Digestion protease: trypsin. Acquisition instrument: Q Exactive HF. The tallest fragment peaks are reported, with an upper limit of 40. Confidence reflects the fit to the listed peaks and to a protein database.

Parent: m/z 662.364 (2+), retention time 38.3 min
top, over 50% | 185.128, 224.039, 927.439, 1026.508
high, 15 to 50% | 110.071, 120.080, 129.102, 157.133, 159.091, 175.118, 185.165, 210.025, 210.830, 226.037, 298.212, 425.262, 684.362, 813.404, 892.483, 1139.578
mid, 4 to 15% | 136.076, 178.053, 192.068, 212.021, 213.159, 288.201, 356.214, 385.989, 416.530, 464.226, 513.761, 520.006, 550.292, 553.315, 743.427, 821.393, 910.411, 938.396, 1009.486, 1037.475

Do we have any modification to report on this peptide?
The answer is no.

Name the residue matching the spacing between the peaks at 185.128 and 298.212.
The step is 113.084; leucine or isoleucine (L/I) has residue mass 113.084 and matches it.

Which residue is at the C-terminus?
Arginine, symbol R.

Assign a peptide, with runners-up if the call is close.
LAIVNEMQHLR (prob. 99%)

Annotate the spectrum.
immonium H = 110.07; a(2) = 157.13; y(1) = 175.12; b(2) = 185.13; int. IV-CO = 185.17; int. IV = 213.16; y(2) = 288.20; b(3) = 298.21; y(3) = 425.26; y(7)²⁺ = 464.23; y(8)²⁺ = 513.76; y(4) = 553.32; y(5) = 684.36; y(6) = 813.40; y(7)-NH3 = 910.41; y(7) = 927.44; y(8)-NH3 = 1009.49; y(8) = 1026.51; y(9) = 1139.58

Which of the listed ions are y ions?
y1, y2, y3, y4, y5, y6, y7, y8 and y9.

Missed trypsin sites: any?
Missed sites: 0.